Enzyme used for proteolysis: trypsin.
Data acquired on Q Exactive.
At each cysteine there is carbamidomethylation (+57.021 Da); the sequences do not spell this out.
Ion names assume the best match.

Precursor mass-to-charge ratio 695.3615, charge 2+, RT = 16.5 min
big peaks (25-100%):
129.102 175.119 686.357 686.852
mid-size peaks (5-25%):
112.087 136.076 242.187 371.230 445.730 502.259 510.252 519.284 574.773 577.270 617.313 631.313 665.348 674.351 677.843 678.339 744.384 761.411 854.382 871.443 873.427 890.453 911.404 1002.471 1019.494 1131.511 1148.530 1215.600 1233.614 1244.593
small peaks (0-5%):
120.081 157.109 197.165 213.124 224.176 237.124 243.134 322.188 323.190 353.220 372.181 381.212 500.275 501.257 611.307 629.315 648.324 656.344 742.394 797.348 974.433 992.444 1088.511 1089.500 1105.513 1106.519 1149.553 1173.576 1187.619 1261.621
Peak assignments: 175.119 y1 +R | 519.284 y4 +GMR | 648.324 y5 +E | 761.411 y6 +L | 381.212 y6^2 | 890.453 y7 +E | 445.730 y7^2 | 1019.494 y8 +E | 510.252 y8^2 | 1148.530 y9 +E | 574.773 y9^2 | 1261.621 y10 +L | 631.313 y10^2 | 242.187 b2 +KL | 371.230 b3 +E | 500.275 b4 +E | 629.315 b5 +E | 742.394 b6 +L | 871.443 b7 +E | 1215.600 b10 +GMR | 157.109 y1-18 | 502.259 y4-17 | 744.384 y6-17 | 873.427 y7-17 | 1002.471 y8-17 | 1131.511 y9-17 | 1244.593 y10-17 | 224.176 b2-18 | 353.220 b3-18 | 611.307 b5-18 | 1187.619 a10 | 686.357 parent-18^2 | 686.852 parent-17^2 | 243.134 internal LE | 112.087 immonium R-17
Rank 1: KLEEELEGMRR 99%
Chemical formula: C57H100N18O20S
Monoisotopic mass: 1388.7082 Da
Mass error: +0.2 ppm
Explained intensity: 71%
Cleavages seen: 8 of 10
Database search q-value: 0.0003
Precursor neutral mass: 1388.708 Da
Order taken from the database: G8-R10